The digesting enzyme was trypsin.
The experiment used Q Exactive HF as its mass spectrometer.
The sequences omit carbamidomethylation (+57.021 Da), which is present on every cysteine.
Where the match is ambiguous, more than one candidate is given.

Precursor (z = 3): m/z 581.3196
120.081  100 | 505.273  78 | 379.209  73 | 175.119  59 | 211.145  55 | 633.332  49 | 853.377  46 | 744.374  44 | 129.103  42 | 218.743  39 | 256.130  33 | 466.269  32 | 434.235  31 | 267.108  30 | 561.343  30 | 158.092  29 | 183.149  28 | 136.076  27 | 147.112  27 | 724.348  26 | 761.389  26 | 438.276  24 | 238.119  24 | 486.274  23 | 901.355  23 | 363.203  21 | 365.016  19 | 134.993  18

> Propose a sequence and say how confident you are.
1. PSAPLITSTLQQAASTR	confident, 99%

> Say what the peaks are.
158.09 (y1-NH3); 175.12 (y1); 183.15 (int. PL-CO); 211.15 (int. PL); 238.12 (b3-H2O); 256.13 (b3); 363.20 (y3); 434.24 (y4); 466.27 (b5); 505.27 (y5); 561.34 (b6-H2O); 633.33 (y6); 761.39 (y7)

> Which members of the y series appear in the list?
y1, y3, y4, y5, y6 and y7.

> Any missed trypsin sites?
No, none.

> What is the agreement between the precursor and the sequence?
Theory gives m/z 581.3196; the error is then 0.0 ppm.

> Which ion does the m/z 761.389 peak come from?
The signal at m/z 761.389 corresponds to y7, namely the last 7 residues (QQAASTR), charge 1+.